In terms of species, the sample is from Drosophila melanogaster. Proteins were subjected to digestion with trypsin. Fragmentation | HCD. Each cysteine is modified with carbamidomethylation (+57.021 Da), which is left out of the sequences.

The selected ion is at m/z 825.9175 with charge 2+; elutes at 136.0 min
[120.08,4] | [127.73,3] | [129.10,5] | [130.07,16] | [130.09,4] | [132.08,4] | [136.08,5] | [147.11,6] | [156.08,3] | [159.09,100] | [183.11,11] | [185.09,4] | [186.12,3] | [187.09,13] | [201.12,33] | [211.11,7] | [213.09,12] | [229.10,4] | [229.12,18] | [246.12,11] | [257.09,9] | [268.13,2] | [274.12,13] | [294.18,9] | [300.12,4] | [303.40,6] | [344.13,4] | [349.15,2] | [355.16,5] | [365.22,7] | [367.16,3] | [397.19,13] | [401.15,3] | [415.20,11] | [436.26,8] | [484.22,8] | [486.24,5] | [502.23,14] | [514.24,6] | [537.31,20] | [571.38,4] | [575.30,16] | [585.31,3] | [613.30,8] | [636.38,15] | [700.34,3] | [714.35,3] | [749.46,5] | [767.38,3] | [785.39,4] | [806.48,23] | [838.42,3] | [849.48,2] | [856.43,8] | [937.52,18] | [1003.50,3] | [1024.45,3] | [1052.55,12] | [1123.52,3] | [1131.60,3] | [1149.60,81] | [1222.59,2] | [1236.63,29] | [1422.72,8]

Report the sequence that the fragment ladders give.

A precursor at m/z 825.9175 with charge 2+ means a neutral mass of 1649.820 Da.

Series: y; read from: C-terminus; start: water plus a proton (19.018):
y1 147.11: +128.09 = K
y2 294.18: +147.07 = F
y3 365.22: +71.04 = A
y4 436.26: +71.04 = A
y5 537.31: +101.05 = T
y6 636.38: +99.07 = V
y7 749.46: +113.08 = L/I
y8 806.48: +57.02 = G
y9 937.52: +131.04 = M
y10 1052.55: +115.03 = D
y11 1149.60: +97.05 = P
y12 1236.63: +87.03 = S
y13 1422.72: +186.09 = W
Interval from the last y ion to the full peptide (MH+): 228.11 = perhaps D + L/I, or E + V, or M + P (order unknown)

b series (read from the N-terminus; start 1.007, a proton):
b2 229.12: +228.11 = perhaps D + L/I, or E + V, or M + P (order unknown)
b3 415.20: +186.08 = W
b4 502.23: +87.03 = S

These singly charged ions give only part of the sequence: <gap 228.11>WSPDMGLVTAAFK. Leu and Ile weigh the same, so both are written L.

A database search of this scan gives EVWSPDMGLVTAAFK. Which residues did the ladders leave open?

228.11: EV, 228.111 by calculation
Total: 1649.812 Da calculated, 1649.820 Da from the precursor.

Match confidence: 0.99
Fragment assignments: imm. F = 120.08, y1-H2O = 129.10, y1-NH3 = 130.09, y1 = 147.11, imm. W = 159.09, internal SP = 185.09, a2 = 201.12, b2-H2O = 211.11, internal PD = 213.09, b2 = 229.12, internal WS-CO = 246.12, internal WS = 274.12, y2 = 294.18, internal SPD = 300.12, internal PDM = 344.13, y3 = 365.22, b3-H2O = 397.19, internal PDMG = 401.15, b3 = 415.20, y4 = 436.26, b4-H2O = 484.22, b4 = 502.23, internal PDMGL = 514.24, y5 = 537.31, y11(2+) = 575.30, internal PDMGLV = 613.30, y6 = 636.38, y7 = 749.46, y8 = 806.48, y9 = 937.52, y10 = 1052.55, y11-H2O = 1131.60, y11 = 1149.60, y12 = 1236.63, y13 = 1422.72